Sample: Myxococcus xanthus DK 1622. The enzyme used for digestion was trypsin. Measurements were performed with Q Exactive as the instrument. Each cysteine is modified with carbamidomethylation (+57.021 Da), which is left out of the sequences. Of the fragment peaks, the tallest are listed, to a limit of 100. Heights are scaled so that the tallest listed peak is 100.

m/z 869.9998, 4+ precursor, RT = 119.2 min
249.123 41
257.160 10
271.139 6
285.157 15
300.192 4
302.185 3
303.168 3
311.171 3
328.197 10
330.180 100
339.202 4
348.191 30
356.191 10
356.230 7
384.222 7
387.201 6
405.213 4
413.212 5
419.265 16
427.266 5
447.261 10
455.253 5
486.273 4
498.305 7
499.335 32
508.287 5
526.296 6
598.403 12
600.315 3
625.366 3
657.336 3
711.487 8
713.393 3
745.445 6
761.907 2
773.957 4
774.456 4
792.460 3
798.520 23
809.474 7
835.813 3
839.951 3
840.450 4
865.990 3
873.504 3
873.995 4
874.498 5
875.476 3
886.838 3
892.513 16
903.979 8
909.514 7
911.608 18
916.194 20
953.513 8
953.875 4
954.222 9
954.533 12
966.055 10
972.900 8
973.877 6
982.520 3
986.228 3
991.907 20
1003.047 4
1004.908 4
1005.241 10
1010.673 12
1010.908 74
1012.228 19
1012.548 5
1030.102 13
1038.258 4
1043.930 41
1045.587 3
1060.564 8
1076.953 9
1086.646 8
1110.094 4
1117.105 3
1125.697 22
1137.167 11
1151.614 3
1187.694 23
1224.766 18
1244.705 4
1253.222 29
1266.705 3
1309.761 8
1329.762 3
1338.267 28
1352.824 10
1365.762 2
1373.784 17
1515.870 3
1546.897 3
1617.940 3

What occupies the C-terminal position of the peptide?
Arginine (R)

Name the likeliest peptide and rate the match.
FTVVGGGLAGLMTTIKLAEAGHQVDVLSLVPVKR [confident]

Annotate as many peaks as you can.
y4+ = 499.335; y5+ = 598.403; y6+ = 711.487; y7+ = 798.520; y8+ = 911.608; y9+ = 1010.673; y10+ = 1125.697; y11+ = 1224.766; y12+ = 1352.824; y13++ = 745.445; y14+ = 1546.897; y14++ = 773.957; y15+ = 1617.940; y15++ = 809.474; y16++ = 873.995; y17++ = 909.514; y19++ = 1030.102; y20++ = 1086.646; y21++ = 1137.167; y22++ = 1187.694; y23++ = 1253.222; y23+++ = 835.813; y24++ = 1309.761; y24+++ = 873.504; y25++ = 1338.267; y25+++ = 892.513; y26++ = 1373.784; y26+++ = 916.194; y28+++ = 972.900; y29+++ = 991.907; y30++ = 1515.870; y30+++ = 1010.908; y31+++ = 1043.930; y32+++ = 1076.953; b2+ = 249.123; b3+ = 348.191; b4+ = 447.261; b18++ = 865.990; y23-NH3++ = 1244.705; y25-NH3++ = 1329.762; b3-H2O+ = 330.180; b5-H2O+ = 486.273; b7-H2O+ = 600.315; b8-H2O+ = 713.393; b11-H2O+ = 954.533; a4+ = 419.265; int VGGG = 271.139; int GGGL = 285.157; int TVV = 300.192; y14++ isotope = 774.456; y16++ isotope = 874.498

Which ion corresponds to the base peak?
m/z 330.180 is labelled b3-H2O+, which refers to the first 3 residues (FTV), charge 1+ after loss of water.

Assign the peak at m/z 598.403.
For m/z 598.403, the assignment is y5+: the last 5 residues (VPVKR), charge 1+.